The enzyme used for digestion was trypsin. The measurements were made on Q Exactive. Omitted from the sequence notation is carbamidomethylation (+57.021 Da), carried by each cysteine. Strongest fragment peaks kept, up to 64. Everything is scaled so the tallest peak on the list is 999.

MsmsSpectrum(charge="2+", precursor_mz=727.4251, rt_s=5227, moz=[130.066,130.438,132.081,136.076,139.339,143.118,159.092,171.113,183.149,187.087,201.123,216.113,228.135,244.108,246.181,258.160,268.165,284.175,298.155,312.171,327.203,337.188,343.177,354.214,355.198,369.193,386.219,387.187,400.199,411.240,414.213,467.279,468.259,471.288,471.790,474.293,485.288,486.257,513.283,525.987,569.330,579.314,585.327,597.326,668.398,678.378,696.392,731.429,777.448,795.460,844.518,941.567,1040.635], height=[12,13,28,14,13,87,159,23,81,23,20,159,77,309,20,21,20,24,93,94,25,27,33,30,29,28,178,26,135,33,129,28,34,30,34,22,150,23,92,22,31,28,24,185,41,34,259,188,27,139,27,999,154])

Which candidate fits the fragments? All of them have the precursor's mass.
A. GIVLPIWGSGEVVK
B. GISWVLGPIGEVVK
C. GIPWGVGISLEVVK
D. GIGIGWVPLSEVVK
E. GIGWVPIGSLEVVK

E = GIGWVPIGSLEVVK.

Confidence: high, 99%
Annotated peaks: 143.12 -> a(2), 159.09 -> Imm-W, 171.11 -> b(2), 201.12 -> int(SL), 216.11 -> int(GW-28), 228.14 -> b(3), 244.11 -> int(GW), 246.18 -> y(2), 268.17 -> int(PIG), 343.18 -> int(GWV), 355.20 -> int(PIGS), 386.22 -> a(4), 387.19 -> int(GSLE), 414.21 -> b(4), 471.29 -> y(9)(2+), 471.79 -> y(9)(2+) 13C, 474.29 -> y(4), 485.29 -> a(5), 513.28 -> b(5), 597.33 -> int(PIGSLE), 731.43 -> y(7), 844.52 -> y(8), 941.57 -> y(9), 1040.64 -> y(10)